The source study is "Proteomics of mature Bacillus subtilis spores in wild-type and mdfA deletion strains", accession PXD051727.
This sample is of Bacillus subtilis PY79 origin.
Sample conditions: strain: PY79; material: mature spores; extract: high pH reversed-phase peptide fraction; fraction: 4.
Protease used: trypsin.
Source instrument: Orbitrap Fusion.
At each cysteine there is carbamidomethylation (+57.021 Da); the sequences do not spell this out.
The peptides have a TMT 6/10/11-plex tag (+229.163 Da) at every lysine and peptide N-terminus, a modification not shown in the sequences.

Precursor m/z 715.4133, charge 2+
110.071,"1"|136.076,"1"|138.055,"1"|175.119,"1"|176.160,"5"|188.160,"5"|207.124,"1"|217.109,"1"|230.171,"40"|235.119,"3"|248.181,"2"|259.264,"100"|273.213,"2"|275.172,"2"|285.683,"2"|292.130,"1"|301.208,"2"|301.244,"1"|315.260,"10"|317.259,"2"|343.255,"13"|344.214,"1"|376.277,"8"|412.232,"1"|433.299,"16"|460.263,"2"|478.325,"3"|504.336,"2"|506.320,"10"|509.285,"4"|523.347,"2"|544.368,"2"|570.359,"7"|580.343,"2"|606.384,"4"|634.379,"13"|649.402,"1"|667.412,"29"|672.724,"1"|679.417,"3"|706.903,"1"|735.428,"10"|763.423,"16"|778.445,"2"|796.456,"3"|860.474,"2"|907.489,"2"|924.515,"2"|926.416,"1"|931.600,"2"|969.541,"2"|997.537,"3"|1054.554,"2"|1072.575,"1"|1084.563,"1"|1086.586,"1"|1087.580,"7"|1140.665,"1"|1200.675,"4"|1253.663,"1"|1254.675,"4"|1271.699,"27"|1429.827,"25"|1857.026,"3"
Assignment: LYQEPHGK
Assignment confidence: 0.99
Modified residues: only the fixed ones | Molecular formula: C60[13C]8H106N14[15N]2O17 | Error: -0.7 ppm | Matched intensity: 54% | Backbone bonds with an ion: 7 of 7 | Source protein: Spore coat protein G (cotG, P39801) | Position in protein: 25-32 | Precursor neutral mass: 1428.812 Da | Peptide ends: one end was not made by the enzyme | Residues whose order the peaks leave open: none
Annotated peaks:
110.07	immonium H
136.08	immonium Y
230.17	tag ion
315.26	a1
343.26	b1
376.28	y1
433.30	y2
478.33	a2
506.32	b2
570.36	y3
606.38	a3
634.38	b3
649.40	y4-H2O
667.41	y4
706.90	parent-NH3++
735.43	a4
763.42	b4
778.45	y5-H2O
796.46	y5
860.47	b5
907.49	y6-NH3
924.52	y6
969.54	a6
997.54	b6
1054.55	b7
1087.58	y7
1429.83	parent